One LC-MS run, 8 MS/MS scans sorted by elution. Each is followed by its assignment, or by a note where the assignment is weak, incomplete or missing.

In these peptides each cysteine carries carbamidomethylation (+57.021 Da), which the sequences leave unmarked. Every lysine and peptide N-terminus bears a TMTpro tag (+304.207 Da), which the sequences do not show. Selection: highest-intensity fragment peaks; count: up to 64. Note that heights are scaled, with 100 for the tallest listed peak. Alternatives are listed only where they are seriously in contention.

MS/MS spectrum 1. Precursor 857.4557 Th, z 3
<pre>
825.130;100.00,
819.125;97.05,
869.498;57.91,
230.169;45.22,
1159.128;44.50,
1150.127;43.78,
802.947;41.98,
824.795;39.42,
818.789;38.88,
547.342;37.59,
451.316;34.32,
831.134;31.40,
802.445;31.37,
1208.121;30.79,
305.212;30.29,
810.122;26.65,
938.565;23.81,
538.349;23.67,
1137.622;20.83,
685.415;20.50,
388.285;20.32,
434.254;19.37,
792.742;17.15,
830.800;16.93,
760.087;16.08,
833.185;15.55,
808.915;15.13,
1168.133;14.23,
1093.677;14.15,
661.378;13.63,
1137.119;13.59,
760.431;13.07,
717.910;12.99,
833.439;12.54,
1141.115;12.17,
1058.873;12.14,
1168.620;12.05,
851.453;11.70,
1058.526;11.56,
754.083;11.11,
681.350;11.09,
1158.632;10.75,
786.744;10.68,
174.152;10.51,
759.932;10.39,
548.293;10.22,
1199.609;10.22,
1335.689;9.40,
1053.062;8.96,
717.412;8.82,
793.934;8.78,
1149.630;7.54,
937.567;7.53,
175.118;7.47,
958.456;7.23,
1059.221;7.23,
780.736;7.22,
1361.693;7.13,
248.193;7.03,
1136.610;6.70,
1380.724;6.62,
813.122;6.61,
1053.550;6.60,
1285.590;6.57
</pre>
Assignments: {"451.32": "y1 +K", "538.35": "y2 +S", "685.42": "y3 +F", "869.50": "y5 +PS", "434.25": "b1 +E", "548.29": "b2 +N", "661.38": "b3 +I", "1093.68": "b4 +K", "547.34": "b4++", "717.41": "b7++ +PNE", "802.45": "b9-H3PO4++", "824.80": "parent-H3PO4+++", "851.45": "parent-H2O+++", "305.21": "tag ion", "717.91": "b7++ isotope", "802.95": "b9-H3PO4++ isotope", "825.13": "parent-H3PO4+++ isotope"}
Candidate sequences: {"ENIKPNETS[Phospho]PSFSK": "85%", "ENIKPNET[Phospho]SPSFSK": "10%"}
Same sequence; the site is what is uncertain.
Cleavages seen: 9 of 13
Protein match: Ataxin-2 (ATXN2, Q99700)
Taxon: Homo sapiens

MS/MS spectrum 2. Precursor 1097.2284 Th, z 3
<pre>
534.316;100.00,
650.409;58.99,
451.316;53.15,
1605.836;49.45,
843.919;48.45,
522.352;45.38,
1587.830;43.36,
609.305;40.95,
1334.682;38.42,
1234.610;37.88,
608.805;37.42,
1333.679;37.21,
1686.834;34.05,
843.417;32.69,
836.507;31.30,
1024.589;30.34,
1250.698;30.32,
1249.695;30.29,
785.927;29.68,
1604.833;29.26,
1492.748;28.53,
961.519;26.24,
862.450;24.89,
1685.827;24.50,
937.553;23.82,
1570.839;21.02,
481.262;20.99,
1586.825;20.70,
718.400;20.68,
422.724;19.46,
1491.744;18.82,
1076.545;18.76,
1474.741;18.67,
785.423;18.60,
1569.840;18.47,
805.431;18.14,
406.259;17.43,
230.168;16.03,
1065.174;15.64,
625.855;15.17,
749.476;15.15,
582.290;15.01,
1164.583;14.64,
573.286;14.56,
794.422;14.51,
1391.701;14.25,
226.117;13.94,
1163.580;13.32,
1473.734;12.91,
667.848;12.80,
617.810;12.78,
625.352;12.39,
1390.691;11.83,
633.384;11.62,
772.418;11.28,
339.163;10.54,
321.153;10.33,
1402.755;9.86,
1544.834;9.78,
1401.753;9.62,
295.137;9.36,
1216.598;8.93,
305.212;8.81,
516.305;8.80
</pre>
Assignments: {"451.32": "y1 +K", "522.35": "y2 +A", "650.41": "y3 +Q", "749.48": "y4 +V", "836.51": "y5 +S", "937.55": "y6 +T", "1024.59": "y7 +S", "1249.70": "y9 +PQ", "625.35": "y9++", "1685.83": "y13", "843.42": "y13++", "406.26": "b1 +T", "534.32": "b2 +Q", "718.40": "b4 +PS", "805.43": "b5 +S", "862.45": "b6 +G", "961.52": "b7 +V", "1076.55": "b8 +D", "1163.58": "b9 +S", "1234.61": "b10 +A", "1333.68": "b11 +V", "1390.69": "b12 +G", "1491.74": "b13 +T", "1604.83": "b14 +L", "633.38": "y3-NH3", "794.42": "y13-H3PO4++", "516.31": "b2-H2O", "1216.60": "b10-H2O", "1473.73": "b13-H2O", "1586.83": "b14-H2O", "226.12": "int(QP)", "305.21": "tag ion", "625.86": "y9++ isotope", "843.92": "y13++ isotope", "1164.58": "b9 isotope", "1250.70": "y9 isotope", "1334.68": "b11 isotope", "1391.70": "b12 isotope", "1474.74": "b13-H2O isotope", "1492.75": "b13 isotope", "1605.84": "b14 isotope", "1686.83": "y13 isotope"}
Candidate sequences: {"TQPSSGVDSAVGTLPATS[Phospho]PQSTSVQAK": "90%", "TQPSSGVDSAVGTLPAT[Phospho]SPQSTSVQAK": "10%"}
Same sequence; the site is what is uncertain.
Cleavages seen: 21 of 26
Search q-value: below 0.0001
Protein match: Treacle protein (TCOF1, Q13428)
Taxon: Homo sapiens

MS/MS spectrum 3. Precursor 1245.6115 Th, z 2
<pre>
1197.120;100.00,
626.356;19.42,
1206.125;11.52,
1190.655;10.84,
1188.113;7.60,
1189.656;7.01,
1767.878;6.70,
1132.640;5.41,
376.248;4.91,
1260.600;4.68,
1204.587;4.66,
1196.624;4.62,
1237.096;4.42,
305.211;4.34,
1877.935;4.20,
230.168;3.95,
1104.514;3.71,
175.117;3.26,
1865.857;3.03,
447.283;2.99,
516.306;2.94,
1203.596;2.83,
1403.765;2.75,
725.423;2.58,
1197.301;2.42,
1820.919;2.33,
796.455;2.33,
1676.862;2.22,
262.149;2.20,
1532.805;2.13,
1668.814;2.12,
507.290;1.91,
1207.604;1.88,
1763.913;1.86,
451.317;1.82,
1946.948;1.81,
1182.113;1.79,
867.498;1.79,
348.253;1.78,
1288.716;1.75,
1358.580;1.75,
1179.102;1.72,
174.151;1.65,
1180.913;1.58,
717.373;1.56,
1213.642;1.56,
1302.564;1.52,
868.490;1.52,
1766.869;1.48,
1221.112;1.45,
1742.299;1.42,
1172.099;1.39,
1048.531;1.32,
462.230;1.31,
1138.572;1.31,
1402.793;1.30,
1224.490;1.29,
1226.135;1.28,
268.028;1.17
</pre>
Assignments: {"175.12": "y1 +R", "262.15": "y2 +S", "626.36": "y6", "725.42": "y7 +V", "796.46": "y8 +A", "867.50": "y9 +A", "1132.64": "y12 +PPA", "1189.66": "y13 +G", "1288.72": "y14 +V", "376.25": "b1 +A", "447.28": "b2 +A", "1358.58": "b12", "516.31": "b3-H3PO4", "717.37": "b6-H3PO4", "1104.51": "b10-H3PO4", "1260.60": "b12-H3PO4", "1766.87": "b18-H3PO4", "348.25": "a1", "1196.62": "parent-H3PO4++", "1237.10": "parent-NH3++", "507.29": "int(PPAAAV)", "305.21": "tag ion"}
Candidate sequences: {"AAS[Phospho]GGSGSENVGPPAAAVPGPLSR": "60%", "AASGGS[Phospho]GSENVGPPAAAVPGPLSR": "20%", "AASGGSGS[Phospho]ENVGPPAAAVPGPLSR": "15%"}
Same sequence; the site is what is uncertain.
Protein match: Isoform 2 of Serine/threonine-protein kinase TAO2 (TAOK2, Q9UL54-2)
Taxon: Homo sapiens

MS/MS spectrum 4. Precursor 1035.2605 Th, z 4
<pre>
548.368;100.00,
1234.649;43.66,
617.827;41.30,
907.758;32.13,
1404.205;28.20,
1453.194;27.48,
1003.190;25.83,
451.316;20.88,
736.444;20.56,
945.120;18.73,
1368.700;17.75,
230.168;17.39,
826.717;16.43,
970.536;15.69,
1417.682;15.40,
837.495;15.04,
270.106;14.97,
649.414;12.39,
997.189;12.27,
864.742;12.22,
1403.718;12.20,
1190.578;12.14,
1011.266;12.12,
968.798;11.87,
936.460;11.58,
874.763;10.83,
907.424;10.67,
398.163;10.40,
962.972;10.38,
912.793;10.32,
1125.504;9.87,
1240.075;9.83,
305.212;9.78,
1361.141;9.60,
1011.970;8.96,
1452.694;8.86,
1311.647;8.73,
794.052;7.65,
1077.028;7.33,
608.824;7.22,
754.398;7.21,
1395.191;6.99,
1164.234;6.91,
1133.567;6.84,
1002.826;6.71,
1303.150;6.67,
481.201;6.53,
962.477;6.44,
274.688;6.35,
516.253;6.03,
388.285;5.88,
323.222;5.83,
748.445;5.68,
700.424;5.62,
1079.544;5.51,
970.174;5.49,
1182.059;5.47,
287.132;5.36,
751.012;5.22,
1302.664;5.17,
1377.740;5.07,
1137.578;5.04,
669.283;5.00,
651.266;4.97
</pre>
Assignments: {"451.32": "y1 +K", "548.37": "y2 +P", "274.69": "y2++", "649.41": "y3 +T", "736.44": "y4 +S", "837.50": "y5 +T", "1234.65": "y9", "617.83": "y9++", "1125.50": "b13++", "1182.06": "b14++ +I", "826.72": "b15+++ +D", "907.42": "b17+++ +IE", "945.12": "b18+++ +L", "1452.69": "b19++ +A", "968.80": "b19+++", "608.82": "y9-H2O++", "516.25": "b6-H3PO4++", "962.48": "b11-H3PO4++", "1190.58": "b15-H3PO4++", "1311.65": "b17-H3PO4++", "1403.72": "b19-H3PO4++", "270.11": "int(PGD)", "398.16": "int(PGDQ)", "305.21": "tag ion", "907.76": "b17+++ isotope", "962.97": "b11-H3PO4++ isotope", "1453.19": "b19++ isotope"}
Candidate sequences: {"ERENS[Phospho]ESKEEDVEIDIELAPGDQTSTPK": "80%", "ERENSES[Phospho]KEEDVEIDIELAPGDQTSTPK": "10%"}
Same sequence; the site is what is uncertain.

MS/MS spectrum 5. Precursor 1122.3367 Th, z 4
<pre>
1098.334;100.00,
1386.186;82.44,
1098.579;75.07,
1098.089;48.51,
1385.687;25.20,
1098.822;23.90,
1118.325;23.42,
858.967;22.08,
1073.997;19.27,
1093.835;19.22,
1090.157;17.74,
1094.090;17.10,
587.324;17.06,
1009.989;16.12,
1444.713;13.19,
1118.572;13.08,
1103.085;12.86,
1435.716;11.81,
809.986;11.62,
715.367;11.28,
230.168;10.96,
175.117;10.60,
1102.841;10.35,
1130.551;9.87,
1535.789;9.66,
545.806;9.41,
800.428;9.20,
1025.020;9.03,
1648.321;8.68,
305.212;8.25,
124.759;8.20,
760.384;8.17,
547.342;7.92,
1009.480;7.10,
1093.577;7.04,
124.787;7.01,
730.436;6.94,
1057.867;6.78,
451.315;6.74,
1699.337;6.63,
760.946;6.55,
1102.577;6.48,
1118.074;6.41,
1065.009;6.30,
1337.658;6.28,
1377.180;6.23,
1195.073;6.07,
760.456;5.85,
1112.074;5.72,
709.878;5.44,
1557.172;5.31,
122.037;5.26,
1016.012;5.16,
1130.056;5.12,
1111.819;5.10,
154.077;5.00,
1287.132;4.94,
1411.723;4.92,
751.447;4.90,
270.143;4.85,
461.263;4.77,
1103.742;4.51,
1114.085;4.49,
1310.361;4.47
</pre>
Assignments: {"175.12": "y1 +R", "760.38": "y7", "715.37": "y13++", "1009.48": "y19++", "1130.06": "y21++ +LQ", "1385.69": "y26++", "1648.32": "y31++", "545.81": "b4++", "858.97": "b10++", "1411.72": "y13-H2O", "1065.01": "y20-NH3++", "1377.18": "y26-NH3++", "461.26": "b2-H3PO4", "547.34": "b5-H3PO4++", "587.32": "b5-H2O++", "800.43": "b9-H2O++", "809.99": "b10-H3PO4++", "1118.07": "parent-NH3++++", "270.14": "int(PTA)", "305.21": "tag ion", "1009.99": "y19++ isotope", "1118.33": "parent-NH3++++ isotope", "1118.57": "parent-NH3++++ 2nd isotope", "1130.55": "y21++ isotope"}
Candidate sequences: {"S[Phospho]SVKTPETVVPTALELQPSTSTDRPVTSEPTSQATR": "45%", "SS[Phospho]VKTPETVVPTALELQPSTSTDRPVTSEPTSQATR": "35%", "SSVKT[Phospho]PETVVPTALELQPSTSTDRPVTSEPTSQATR": "5%"}
Same sequence; the site is what is uncertain.
Protein match: Mediator of DNA damage checkpoint protein 1 (MDC1, Q14676)
Taxon: Homo sapiens

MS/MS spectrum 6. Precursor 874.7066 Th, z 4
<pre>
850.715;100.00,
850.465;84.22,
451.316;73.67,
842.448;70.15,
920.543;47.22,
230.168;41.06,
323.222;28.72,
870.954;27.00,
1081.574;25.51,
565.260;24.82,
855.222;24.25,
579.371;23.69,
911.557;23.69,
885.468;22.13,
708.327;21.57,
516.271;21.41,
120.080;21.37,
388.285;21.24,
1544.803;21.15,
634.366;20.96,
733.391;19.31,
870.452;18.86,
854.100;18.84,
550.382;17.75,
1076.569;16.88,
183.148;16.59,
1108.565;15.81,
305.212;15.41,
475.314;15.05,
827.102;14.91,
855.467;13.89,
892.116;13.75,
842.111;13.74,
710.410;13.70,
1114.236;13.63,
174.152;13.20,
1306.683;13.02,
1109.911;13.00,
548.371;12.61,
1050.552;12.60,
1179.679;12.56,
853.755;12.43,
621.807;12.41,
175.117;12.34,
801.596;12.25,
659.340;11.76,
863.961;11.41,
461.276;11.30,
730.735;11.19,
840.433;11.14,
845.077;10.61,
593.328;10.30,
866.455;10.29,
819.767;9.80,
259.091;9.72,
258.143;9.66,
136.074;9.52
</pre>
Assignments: {"451.32": "y1 +K", "579.37": "y2 +Q", "710.41": "y3 +M", "920.54": "y5 +PL", "1179.68": "y8 +GTT", "911.56": "y11++ +PLK", "634.37": "b3 +TLD", "565.26": "b7++", "621.81": "b8++ +L", "516.27": "b7-H3PO4++", "870.45": "parent-NH3++++", "305.21": "tag ion"}
Candidate sequences: {"TLDRS[Phospho]GDLGDMEPLKGTTPLMQK": "90%"}
Cleavages seen: 9 of 22
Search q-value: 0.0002
Protein match: Isoform 1AC of Catenin delta-1 (CTNND1, O60716-3)
Taxon: Homo sapiens

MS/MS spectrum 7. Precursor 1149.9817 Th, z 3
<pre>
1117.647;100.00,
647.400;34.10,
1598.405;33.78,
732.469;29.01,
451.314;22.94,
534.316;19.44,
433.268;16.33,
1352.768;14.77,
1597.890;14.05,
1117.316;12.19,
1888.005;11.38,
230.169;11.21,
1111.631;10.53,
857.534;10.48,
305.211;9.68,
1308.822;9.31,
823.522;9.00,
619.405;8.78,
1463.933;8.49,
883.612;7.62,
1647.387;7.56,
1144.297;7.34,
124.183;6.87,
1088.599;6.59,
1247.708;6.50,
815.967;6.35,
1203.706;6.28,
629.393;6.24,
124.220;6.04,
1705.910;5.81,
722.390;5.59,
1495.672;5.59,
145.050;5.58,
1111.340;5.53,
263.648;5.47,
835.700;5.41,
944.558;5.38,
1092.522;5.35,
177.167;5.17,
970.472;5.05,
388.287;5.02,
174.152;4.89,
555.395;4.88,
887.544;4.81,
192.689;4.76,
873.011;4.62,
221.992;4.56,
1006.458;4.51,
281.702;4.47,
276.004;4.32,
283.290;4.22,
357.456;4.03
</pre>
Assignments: {"451.31": "y1 +K", "883.61": "y2 +K", "555.40": "y4++ +LL", "1463.93": "y7 +PQE", "732.47": "y7++", "815.97": "y8++ +S[Phospho]", "433.27": "b1 +Q", "534.32": "b2 +T", "647.40": "b3 +L", "857.53": "b5 +PI", "944.56": "b6 +S", "823.52": "y9-H3PO4++", "629.39": "b3-H2O", "619.41": "a3", "1117.32": "parent-H3PO4+++", "1144.30": "parent-NH3+++", "305.21": "tag ion"}
Candidate sequences: {"QTLPISGSQTGSSGVIS[Phospho]PQELLKK": "95%"}
Cleavages seen: 10 of 23
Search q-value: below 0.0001
Protein match: mRNA-decapping enzyme 1B (DCP1B, Q8IZD4)
Taxon: Homo sapiens

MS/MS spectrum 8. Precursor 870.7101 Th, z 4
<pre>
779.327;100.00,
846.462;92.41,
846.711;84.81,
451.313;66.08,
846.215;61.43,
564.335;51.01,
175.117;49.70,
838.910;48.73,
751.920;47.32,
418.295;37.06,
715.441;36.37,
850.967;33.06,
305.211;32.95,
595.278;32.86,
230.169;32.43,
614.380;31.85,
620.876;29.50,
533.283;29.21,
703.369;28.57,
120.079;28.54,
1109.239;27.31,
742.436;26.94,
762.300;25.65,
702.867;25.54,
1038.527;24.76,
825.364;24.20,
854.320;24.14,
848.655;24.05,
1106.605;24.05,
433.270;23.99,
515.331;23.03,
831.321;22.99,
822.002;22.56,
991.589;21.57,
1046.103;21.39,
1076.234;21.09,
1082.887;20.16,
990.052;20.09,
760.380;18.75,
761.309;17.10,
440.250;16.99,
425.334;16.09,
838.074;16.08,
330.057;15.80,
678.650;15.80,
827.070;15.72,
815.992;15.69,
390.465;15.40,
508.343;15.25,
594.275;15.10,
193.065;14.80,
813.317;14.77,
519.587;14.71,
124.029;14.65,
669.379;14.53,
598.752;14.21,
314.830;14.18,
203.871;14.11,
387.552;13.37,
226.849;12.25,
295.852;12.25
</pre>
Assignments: {"451.31": "y1 +K", "614.38": "y2 +Y", "742.44": "y3 +Q", "440.25": "y4++ +H", "533.28": "y6++ +GE", "702.87": "y9++ +LPE", "760.38": "y10++ +D", "418.30": "b1 +L", "1038.53": "b15++", "1046.10": "b16-H3PO4++", "846.22": "parent-H3PO4++++", "120.08": "immonium F", "305.21": "tag ion", "703.37": "y9++ isotope", "846.46": "parent-H3PO4++++ isotope", "846.71": "parent-H3PO4++++ 2nd isotope"}
Candidate sequences: {"LPLTRS[Phospho]HNNFVAILDLPEGEHQYK": "55%", "LPLT[Phospho]RSHNNFVAILDLPEGEHQYK": "30%"}
Same sequence; the site is what is uncertain.

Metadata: Species listed for the study: Homo sapiens and Bos taurus. The study develops a post-labelling treatment to reverse over-labelling of serine, threonine and tyrosine residues by NHS-ester isobaric (TMT) reagents, aiming to improve identification and quantitation. A BSA/casein digest was treated with methanol, ammonium hydroxide, hydroxylamine or methylamine, and TMTpro-labelled Expi293 human cell peptides were quenched with Tris, hydroxylamine or methylamine, then pooled and phospho-enriched to test compatibility with phosphopeptides. Tryptic digests labelled with TMTpro, quenched/treated with Tris, hydroxylamine or methylamine (or methanol, ammonium hydroxide for protein mix, 3 h); channels pooled and phosphopeptides enriched with magnetic Zr IMAC beads; LC-MS/MS on Orbitrap Ascend. Sample details: strain: Expi293; material: cell line tryptic peptides; treatment: pooled quench conditions; extract: phosphopeptide enriched (Zr IMAC); pooled channels: Tris, hydroxylamine, methylamine quench. The protease used was trypsin. Fragment spectra were generated by HCD and measured on Orbitrap Ascend.